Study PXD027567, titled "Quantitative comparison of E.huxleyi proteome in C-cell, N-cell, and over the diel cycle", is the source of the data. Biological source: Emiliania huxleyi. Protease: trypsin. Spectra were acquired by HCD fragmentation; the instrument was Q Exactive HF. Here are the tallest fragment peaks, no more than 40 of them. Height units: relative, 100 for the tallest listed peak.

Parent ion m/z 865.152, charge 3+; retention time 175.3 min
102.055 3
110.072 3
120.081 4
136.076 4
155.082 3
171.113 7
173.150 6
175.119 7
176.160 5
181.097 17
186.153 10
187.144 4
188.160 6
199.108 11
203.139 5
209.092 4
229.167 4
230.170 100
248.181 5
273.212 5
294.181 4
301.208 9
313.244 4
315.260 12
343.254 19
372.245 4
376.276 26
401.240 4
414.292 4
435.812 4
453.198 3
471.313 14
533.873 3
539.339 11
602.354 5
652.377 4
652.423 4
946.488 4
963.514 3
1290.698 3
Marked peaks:
376.276	y1
539.339	y2
652.423	y3
1290.698	y8
343.254	b1
471.313	b2
602.354	b3
946.488	b6
652.377	b7(2+)
315.260	a1
453.198	PPEQ(deam) internal
102.055	immonium E
136.076	immonium Y
230.170	whole tag
Sequence: (tmt)-LQMQSEK(tmt)PPEQ(deam)WLYK(tmt) [0.90]
Modified residues: a TMT 6/10/11-plex tag on the N-terminus, a TMT 6/10/11-plex tag on K7, deamidation on Q11 and a TMT 6/10/11-plex tag on K15; Monoisotopic mass: 2592.4230 Da; Explained intensity: 59%; Backbone bonds with an ion: 8 of 14; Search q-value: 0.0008